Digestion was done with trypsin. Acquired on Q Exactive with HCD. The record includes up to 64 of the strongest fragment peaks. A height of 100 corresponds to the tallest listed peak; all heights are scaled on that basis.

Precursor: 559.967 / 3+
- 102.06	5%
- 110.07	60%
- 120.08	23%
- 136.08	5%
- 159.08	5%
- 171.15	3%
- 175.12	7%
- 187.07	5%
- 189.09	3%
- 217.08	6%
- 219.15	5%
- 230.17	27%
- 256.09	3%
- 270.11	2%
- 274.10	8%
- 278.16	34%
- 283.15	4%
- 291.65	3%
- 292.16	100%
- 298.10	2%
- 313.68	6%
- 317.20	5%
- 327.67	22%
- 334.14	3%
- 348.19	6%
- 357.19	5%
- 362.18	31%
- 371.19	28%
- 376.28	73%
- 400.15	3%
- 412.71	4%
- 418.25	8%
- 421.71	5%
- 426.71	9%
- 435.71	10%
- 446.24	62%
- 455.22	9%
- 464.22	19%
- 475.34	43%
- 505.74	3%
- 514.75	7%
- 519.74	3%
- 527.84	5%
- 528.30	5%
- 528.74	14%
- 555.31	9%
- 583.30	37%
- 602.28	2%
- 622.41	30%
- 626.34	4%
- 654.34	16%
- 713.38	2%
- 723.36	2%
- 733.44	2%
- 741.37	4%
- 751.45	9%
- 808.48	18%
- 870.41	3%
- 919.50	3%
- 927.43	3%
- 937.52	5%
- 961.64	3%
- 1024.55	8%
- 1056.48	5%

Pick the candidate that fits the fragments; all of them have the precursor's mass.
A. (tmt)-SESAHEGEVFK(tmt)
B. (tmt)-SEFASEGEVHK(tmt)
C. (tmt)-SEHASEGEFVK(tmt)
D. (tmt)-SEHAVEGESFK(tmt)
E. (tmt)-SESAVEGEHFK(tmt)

The answer is C. b and y ions with a match: 15 for A, 3 for B, 22 for C, 8 for D and 3 for E.

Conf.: almost certain, 99%
Explained peaks: 376.28: y1 +K(tmt), 475.34: y2 +V, 622.41: y3 +F, 751.45: y4 +E, 808.48: y5 +G, 937.52: y6 +E, 1024.55: y7 +S, 317.20: b1 +(tmt)-S, 446.24: b2 +E, 583.30: b3 +H, 292.16: b3^2, 654.34: b4 +A, 327.67: b4^2, 741.37: b5 +S, 371.19: b5^2, 870.41: b6 +E, 435.71: b6^2, 927.43: b7 +G, 464.22: b7^2, 1056.48: b8 +E, 528.74: b8^2, 602.28: b9^2 +F, 733.44: y4-18, 919.50: y6-18, 283.15: b3-18^2, 723.36: b5-18, 362.18: b5-18^2, 426.71: b6-18^2, 455.22: b7-18^2, 519.74: b8-18^2, 418.25: a2, 555.31: a3, 626.34: a4, 713.38: a5, 159.08: int. AS, 187.07: int. EG, 189.09: int. SE-28, 217.08: int. SE, 256.09: int. SEG-18, 274.10: int. SEG, 334.14: int. GEF, 102.06: immonium E, 110.07: immonium H, 120.08: immonium F, 230.17: cleaved tag